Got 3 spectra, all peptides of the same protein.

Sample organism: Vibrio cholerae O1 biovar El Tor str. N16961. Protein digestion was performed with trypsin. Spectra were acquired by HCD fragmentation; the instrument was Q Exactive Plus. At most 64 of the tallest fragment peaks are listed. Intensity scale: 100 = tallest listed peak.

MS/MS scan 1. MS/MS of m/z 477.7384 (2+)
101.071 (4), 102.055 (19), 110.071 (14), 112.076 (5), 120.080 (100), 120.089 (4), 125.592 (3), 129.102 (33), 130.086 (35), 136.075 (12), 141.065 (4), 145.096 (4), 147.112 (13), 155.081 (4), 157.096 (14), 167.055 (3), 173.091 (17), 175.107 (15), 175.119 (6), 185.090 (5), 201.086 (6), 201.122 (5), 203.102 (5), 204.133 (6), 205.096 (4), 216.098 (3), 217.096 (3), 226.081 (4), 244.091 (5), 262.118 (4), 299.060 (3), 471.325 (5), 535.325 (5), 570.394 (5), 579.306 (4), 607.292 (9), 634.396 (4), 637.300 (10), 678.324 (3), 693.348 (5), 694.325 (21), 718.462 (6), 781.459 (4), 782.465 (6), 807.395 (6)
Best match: FNNFVEGK 98%
Fragment assignments: 120.080 -> immonium F | 130.086 -> y1-17 | 129.102 -> y1-18 | 102.055 -> immonium E | 147.112 -> y1 | 807.395 -> y7 | 204.133 -> y2 | 693.348 -> y6 | 262.118 -> b2 | 579.306 -> y5

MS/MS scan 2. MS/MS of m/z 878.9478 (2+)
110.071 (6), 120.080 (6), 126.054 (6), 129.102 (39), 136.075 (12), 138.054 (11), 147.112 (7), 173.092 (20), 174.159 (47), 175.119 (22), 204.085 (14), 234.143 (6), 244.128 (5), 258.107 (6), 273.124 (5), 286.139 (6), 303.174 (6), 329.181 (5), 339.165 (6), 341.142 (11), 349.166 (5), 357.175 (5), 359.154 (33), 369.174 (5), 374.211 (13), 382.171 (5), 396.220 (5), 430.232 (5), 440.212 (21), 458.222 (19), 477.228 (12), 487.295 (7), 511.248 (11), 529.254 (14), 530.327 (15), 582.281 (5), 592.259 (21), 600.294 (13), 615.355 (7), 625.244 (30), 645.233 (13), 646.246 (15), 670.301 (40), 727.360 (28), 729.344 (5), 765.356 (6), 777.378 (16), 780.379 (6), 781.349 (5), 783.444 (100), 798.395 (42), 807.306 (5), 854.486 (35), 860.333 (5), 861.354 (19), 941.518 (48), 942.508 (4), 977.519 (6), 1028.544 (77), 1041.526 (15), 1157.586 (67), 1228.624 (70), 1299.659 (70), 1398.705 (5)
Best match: TAADVAAESSAPAQLAQR 99%
Fragment assignments: 783.444 -> y7 | 1028.544 -> y10 | 1299.659 -> y13 | 1228.624 -> y12 | 1157.586 -> y11 | 941.518 -> y9 | 854.486 -> y8 | 359.154 -> b4 | 175.119 -> y1 | 440.212 -> b5-18 | 173.092 -> b2 | 458.222 -> b5 | 529.254 -> b6 | 600.294 -> b7 | 374.211 -> y3 | 511.248 -> b6-18 | 341.142 -> b4-18 | 487.295 -> y4 | 615.355 -> y5 | 303.174 -> y2 | 286.139 -> ADV internal | 258.107 -> AAD internal | 729.344 -> b8 | 582.281 -> b7-18 | 244.128 -> b3 | 357.175 -> AADV internal

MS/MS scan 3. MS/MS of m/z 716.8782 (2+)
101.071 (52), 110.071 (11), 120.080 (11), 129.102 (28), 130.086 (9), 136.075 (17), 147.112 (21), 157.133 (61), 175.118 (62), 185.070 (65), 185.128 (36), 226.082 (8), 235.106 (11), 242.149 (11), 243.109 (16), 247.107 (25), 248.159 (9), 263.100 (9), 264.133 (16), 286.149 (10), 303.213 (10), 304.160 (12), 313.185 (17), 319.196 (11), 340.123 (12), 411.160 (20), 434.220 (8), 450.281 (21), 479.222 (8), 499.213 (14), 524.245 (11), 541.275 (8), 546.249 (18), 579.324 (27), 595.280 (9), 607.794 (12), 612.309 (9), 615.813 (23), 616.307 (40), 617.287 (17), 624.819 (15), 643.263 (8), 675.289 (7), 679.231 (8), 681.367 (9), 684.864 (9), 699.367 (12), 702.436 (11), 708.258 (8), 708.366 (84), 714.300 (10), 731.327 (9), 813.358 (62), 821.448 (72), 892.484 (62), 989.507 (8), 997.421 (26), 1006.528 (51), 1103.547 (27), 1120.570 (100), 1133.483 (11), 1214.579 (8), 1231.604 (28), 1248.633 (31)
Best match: ALQNNAIEEFKR 99%
Fragment assignments: 1120.570 -> y9 | 708.366 -> y5 | 821.448 -> y6 | 175.118 -> y1 | 892.484 -> y7 | 157.133 -> a2 | 101.071 -> immonium Q | 1006.528 -> y8 | 616.307 -> y10-17^2 | 185.128 -> b2 | 1248.633 -> y10 | 1231.604 -> y10-17 | 579.324 -> y4 | 1103.547 -> y9-17 | 615.813 -> y10-18^2 | 450.281 -> y3 | 313.185 -> b3 | 243.109 -> QN internal | 624.819 -> y10^2 | 524.245 -> b5-17 | 120.080 -> immonium F | 242.149 -> LQ internal | 303.213 -> y2 | 595.280 -> b6-17 | 612.309 -> b6 | 989.507 -> y8-17 | 541.275 -> b5

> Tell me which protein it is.
Chromosomal replication initiator protein DnaA (dnaA, Q9KVX6).

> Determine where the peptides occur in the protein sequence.
TAADVAAESSAPAQLAQR (93-110), FNNFVEGK (138-145), ALQNNAIEEFKR (213-224).

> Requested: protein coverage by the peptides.
8% (38 of 467 residues).